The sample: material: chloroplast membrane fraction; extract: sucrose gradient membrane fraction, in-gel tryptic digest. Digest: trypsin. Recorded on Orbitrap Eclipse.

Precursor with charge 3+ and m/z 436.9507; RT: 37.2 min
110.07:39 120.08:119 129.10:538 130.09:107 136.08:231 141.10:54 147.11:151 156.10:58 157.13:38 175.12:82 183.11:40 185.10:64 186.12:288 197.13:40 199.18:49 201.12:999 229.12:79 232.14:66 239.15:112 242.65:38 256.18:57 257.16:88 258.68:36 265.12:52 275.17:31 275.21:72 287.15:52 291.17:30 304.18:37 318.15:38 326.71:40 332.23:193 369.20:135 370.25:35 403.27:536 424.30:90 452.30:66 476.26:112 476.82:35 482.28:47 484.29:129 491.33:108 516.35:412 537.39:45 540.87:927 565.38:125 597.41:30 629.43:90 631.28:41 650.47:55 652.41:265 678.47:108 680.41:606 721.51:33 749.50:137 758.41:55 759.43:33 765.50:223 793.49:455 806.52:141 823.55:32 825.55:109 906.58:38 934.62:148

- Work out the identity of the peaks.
  y_1-H2O 129.10, y_1-NH3 130.09, y_1 147.11, int GK 186.12, int PV 197.13, a_2 201.12, b_2 229.12, b_4(2+) 242.65, int VR 256.18, int AGK 257.16, y_5(2+) 258.68, y_2 275.21, b_5(2+) 291.17, y_3 332.23, y_4 403.27, int VRPV 452.30, b_4 484.29, y_9(2+) 491.33, y_5 516.35, y_10(2+) 540.87, y_11(2+) 597.41, y_6 629.43, a_6 652.41, b_6 680.41, a_7 765.50, b_7 793.49, y_8 825.55, b_8 906.58

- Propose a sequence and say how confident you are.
  DIVRPVIIAGKK (near certain, 99%)

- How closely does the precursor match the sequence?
  By calculation the m/z is 436.9502, which means an error of +1.0 ppm.

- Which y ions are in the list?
  y1, y2, y3, y4, y5, y6, y8, y9, y10 and y11.

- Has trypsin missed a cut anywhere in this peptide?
  1 skipped, after K11.

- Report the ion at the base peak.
  m/z 201.12 = a_2; the first 2 residues (DI), charge 1+, minus CO.